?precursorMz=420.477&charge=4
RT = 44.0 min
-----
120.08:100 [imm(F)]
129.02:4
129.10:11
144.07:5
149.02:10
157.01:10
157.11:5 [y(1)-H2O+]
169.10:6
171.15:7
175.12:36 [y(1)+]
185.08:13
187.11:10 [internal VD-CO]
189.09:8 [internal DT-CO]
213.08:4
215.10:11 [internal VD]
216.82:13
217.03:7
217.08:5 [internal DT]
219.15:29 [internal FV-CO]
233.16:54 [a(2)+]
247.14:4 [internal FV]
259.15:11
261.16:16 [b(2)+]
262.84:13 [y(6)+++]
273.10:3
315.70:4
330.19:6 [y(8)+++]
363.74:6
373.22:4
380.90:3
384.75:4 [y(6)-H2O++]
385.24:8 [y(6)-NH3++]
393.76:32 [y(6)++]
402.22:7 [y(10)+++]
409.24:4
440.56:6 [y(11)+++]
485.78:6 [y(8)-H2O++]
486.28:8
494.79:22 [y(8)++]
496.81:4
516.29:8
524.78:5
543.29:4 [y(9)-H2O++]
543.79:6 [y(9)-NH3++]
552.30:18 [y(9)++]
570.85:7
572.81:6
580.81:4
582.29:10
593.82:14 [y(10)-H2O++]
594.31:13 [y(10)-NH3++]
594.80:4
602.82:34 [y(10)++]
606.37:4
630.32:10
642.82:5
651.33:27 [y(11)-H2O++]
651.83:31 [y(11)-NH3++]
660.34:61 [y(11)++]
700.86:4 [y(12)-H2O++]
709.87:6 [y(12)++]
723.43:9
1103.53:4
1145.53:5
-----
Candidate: LFVDTDSDVRLSRR
ID confidence: near certain
Calculated mass: 1677.8798 Da
Intensity explained: 73%
Source protein: Uridine-cytidine kinase 1 (Uck1, P52623)
Organism: Mus musculus

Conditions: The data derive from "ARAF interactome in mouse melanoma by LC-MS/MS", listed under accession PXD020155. The sample derives from Mus musculus. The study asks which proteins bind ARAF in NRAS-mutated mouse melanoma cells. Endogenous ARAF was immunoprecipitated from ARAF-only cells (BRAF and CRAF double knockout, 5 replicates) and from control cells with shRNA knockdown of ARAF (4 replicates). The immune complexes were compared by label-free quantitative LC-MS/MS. Conditions of this sample: strain: NRAS-mutated mouse melanoma cells; material: cultured melanoma cells; medium: HAM F-12 with 10% fetal bovine serum; extract: anti-ARAF immunoprecipitation, on-bead tryptic digest. Proteins were proteolysed with trypsin. The instrument was Q Exactive HF-X, and the fragmentation method was HCD.